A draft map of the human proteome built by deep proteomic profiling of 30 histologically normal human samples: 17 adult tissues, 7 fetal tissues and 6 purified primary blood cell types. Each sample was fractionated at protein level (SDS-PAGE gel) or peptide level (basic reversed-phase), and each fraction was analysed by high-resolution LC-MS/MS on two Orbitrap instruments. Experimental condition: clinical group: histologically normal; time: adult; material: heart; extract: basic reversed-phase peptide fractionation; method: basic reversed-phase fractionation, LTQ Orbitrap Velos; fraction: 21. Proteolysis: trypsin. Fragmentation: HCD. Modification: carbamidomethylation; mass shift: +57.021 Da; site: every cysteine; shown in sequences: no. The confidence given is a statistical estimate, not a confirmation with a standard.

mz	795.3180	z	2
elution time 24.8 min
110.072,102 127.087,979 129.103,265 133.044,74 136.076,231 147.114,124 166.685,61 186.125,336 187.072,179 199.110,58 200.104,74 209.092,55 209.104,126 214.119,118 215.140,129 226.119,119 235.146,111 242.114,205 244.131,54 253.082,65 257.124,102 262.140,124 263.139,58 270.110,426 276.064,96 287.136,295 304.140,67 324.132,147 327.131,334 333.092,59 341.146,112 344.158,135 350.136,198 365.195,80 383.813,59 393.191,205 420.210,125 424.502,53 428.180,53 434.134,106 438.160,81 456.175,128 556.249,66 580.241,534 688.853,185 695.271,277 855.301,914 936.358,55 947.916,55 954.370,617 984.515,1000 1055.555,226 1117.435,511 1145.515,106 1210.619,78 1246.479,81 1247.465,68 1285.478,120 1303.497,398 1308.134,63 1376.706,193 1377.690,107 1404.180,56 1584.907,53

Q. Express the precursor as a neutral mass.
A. 1588.621 Da [(m/z − 1.00728) × 2].

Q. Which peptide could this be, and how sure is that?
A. [+43.0058]-DKGEYVCDCGTDK (confidence 98%)

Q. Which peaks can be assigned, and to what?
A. {"y(7)": 855.301, "y(8)": 954.370, "y(5)": 580.241, "y(9)": 1117.435, "b(2)-NH3": 270.110, "y(11)": 1303.497, "KG internal": 186.125, "b(3)-NH3": 327.131, "b(2)": 287.136, "y(6)": 695.271, "y(1)-H2O": 129.103, "Y immonium": 136.076, "GEY internal": 350.136, "GE internal": 187.072, "b(3)": 344.158, "b(4)-NH3": 456.175, "y(4)": 420.210, "y(1)": 147.114, "y(2)": 262.140, "y(11)-H2O": 1285.478, "YV-CO internal": 235.146, "DCGT internal": 434.134, "CD internal": 276.064, "y(10)": 1246.479, "C(cam) immonium": 133.044, "YV internal": 263.139, "y(8)-H2O": 936.358, "y(2)-H2O": 244.131}